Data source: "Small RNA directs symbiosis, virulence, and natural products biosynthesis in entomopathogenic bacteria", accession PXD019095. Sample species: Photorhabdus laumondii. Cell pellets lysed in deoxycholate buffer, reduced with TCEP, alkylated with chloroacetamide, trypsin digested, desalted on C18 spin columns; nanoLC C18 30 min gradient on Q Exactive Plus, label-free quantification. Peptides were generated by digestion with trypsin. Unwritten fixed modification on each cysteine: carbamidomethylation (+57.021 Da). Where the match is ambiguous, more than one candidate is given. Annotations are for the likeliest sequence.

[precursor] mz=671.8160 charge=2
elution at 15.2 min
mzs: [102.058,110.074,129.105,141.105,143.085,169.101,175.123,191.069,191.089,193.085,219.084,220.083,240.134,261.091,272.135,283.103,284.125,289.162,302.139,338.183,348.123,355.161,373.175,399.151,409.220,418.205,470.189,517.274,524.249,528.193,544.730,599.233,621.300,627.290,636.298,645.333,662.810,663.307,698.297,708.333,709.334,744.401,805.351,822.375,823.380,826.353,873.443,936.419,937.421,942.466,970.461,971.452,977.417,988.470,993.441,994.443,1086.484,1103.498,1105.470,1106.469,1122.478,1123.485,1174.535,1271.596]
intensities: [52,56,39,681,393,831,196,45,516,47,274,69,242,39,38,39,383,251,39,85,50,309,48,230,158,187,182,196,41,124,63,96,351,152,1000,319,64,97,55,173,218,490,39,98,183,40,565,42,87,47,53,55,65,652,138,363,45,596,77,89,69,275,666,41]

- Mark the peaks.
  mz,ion
289.162,y2+
418.205,y3+
517.274,y4+
645.333,y5+
744.401,y6+
873.443,y7+
988.470,y8+
1103.498,y9+
1174.535,y10+
1271.596,y11+
636.298,y11++
240.134,b3+
355.161,b4+
470.189,b5+
599.233,b6+
698.297,b7+
826.353,b8+
272.135,y2-NH3+
970.461,y8-H2O+
971.452,y8-NH3+
627.290,y11-H2O++
662.810,precursor-H2O++
663.307,precursor-NH3++
141.105,int PA-CO
169.101,int PA
284.125,int PAD
399.151,int PADN(deam)
528.193,int PADN(deam)E
102.058,immonium E

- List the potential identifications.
  APADN(deam)EVQVENR (99%)

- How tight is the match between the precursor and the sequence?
  Expected m/z 671.8153; deviation +1.0 ppm.

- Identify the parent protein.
  NADPH:quinone reductase (GPY51_22880, A0A6L9JQG5), residues 25 to 36.

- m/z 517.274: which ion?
  m/z 517.274: y4+, the last 4 residues (VENR), charge 1+.